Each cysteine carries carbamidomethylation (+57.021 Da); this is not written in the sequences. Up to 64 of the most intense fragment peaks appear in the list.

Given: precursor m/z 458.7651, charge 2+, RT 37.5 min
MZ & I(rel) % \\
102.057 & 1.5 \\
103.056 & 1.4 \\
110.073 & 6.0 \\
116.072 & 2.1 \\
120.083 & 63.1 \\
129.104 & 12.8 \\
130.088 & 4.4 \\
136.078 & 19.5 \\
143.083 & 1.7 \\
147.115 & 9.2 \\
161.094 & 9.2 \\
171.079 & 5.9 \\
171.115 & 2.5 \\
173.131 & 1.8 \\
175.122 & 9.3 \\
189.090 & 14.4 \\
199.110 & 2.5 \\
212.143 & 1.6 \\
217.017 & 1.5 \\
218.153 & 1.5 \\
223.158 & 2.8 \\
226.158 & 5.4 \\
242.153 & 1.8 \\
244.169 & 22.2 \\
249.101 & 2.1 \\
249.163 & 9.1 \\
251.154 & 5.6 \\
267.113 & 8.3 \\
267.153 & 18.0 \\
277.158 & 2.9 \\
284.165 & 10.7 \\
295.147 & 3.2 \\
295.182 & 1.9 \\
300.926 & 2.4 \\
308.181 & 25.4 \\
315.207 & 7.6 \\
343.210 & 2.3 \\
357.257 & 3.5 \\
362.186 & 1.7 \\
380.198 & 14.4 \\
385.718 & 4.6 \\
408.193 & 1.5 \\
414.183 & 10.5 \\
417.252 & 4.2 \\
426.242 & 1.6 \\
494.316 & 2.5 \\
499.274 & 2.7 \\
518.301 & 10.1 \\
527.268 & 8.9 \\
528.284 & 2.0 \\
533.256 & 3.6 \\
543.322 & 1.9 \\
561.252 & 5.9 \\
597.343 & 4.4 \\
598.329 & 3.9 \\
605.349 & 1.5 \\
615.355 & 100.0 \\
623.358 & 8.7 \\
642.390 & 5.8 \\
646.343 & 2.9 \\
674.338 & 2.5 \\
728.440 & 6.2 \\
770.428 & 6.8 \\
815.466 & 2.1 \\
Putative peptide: TSIPTIER, confident
Modifications: none
Elemental formula: C39H69N11O14
Theoretical neutral mass: 915.5025 Da
Error: +14.3 ppm
Protein: ABC transporter permease (CKN69_05960, A0A5F0MUJ3)
Species: Carnobacterium divergens
Residues whose order the peaks leave open: I6-E7
Labelled peaks: {"102.057": "Imm-E", "161.094": "a2+", "171.079": "b2-H2O+", "175.122": "y1+", "189.090": "b2+", "284.165": "b3-H2O+", "308.181": "y5++", "417.252": "y3+", "518.301": "y4+", "597.343": "y5-H2O+", "598.329": "y5-NH3+", "615.355": "y5+", "728.440": "y6+", "815.466": "y7+"}
Looks chimeric with: FFEHIPK/2 at m/z 459.25, with y1+ 147.115, y2+ 244.169, b2+ 295.147, y3+ 357.257, y4+ 494.316, b4+ 561.252, y5+ 623.358, b5+ 674.338, y6+ 770.428

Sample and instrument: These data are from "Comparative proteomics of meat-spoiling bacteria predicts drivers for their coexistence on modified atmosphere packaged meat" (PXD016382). The protease here was trypsin. Mass spectrometer Q Exactive HF-X, fragmentation HCD.